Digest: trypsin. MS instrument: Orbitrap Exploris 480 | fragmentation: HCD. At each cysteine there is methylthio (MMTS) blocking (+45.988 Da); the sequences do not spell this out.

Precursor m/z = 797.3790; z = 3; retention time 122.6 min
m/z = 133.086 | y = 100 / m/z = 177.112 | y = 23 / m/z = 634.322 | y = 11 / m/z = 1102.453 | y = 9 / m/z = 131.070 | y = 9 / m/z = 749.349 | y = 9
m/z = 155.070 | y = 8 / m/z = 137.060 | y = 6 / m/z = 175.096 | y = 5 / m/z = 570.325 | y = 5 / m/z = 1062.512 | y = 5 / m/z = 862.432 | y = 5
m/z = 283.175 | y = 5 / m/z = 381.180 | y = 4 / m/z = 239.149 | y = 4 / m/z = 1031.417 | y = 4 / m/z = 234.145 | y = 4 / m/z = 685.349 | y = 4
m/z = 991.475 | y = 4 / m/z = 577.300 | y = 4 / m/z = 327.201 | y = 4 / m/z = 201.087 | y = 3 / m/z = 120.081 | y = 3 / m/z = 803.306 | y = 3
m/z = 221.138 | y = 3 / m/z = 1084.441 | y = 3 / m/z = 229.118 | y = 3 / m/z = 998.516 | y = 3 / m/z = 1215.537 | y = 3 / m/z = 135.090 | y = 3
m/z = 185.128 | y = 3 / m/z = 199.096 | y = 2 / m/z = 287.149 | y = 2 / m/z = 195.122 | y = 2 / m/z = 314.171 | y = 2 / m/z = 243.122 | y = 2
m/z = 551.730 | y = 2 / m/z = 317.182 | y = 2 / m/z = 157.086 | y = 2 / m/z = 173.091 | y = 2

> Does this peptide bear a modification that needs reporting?
Yes, this peptide has oxidation on M20.

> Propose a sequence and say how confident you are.
TAQEEEDLDALLAELDGPVM(+15.99)SK
Confidence: 99%

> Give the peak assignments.
234.15 is y2, 381.18 is y3, 577.30 is y5, 634.32 is y6, 749.35 is y7, 862.43 is y8, 991.48 is y9, 1062.51 is y10, 173.09 is b2, 803.31 is b7, 1031.42 is b9, 1102.45 is b10, 1215.54 is b11, 317.18 is y3-64, 570.33 is y6-64, 685.35 is y7-64, 998.52 is y10-64, 1084.44 is b10-18, 314.17 is internal LAE

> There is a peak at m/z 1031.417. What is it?
m/z 1031.417 corresponds to b9, i.e. the first 9 residues (TAQEEEDLD), charge 1+.